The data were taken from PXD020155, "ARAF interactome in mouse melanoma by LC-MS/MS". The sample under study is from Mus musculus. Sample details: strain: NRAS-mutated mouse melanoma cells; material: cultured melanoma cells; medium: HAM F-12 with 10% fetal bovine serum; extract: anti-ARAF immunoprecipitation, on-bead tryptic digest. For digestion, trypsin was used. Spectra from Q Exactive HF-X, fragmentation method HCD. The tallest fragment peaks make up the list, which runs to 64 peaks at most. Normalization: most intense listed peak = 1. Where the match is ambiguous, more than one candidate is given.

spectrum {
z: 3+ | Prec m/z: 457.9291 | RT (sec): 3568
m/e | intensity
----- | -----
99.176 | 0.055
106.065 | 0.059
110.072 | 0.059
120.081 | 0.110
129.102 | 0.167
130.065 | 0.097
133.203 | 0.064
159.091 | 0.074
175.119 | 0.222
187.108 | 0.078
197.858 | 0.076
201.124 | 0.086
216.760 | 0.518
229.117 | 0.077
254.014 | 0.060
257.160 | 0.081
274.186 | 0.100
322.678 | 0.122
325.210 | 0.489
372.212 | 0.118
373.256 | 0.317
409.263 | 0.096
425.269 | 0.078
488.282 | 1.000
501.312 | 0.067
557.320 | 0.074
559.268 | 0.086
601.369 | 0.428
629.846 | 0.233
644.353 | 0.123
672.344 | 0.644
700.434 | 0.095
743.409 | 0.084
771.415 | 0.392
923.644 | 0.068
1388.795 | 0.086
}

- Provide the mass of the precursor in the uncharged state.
  The value is 1370.765 Da, the product of (m/z − 1.00728) and 3.

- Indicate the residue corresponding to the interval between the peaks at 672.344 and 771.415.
  The spacing of 99.071 matches valine (V), whose residue mass is 99.068.

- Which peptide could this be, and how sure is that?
  LSRWEVIDVVR - secure, 99%

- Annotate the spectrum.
  Imm-W = 159.091; y(1) = 175.119; b(2) = 201.124; EV internal = 229.117; y(2)-NH3 = 257.160; y(2) = 274.186; y(3) = 373.256; y(4) = 488.282; y(5) = 601.369; y(10)^2 = 629.846; a(5) = 644.353; b(5) = 672.344; y(6) = 700.434; b(6) = 771.415

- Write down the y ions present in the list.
  y1, y2, y3, y4, y5, y6 and y10.

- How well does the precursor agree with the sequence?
  m/z calculated: 457.9296. Resulting error: -1.1 ppm.

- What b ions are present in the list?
  b2, b5 and b6.

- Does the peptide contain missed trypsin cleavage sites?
  missed=1; after R3.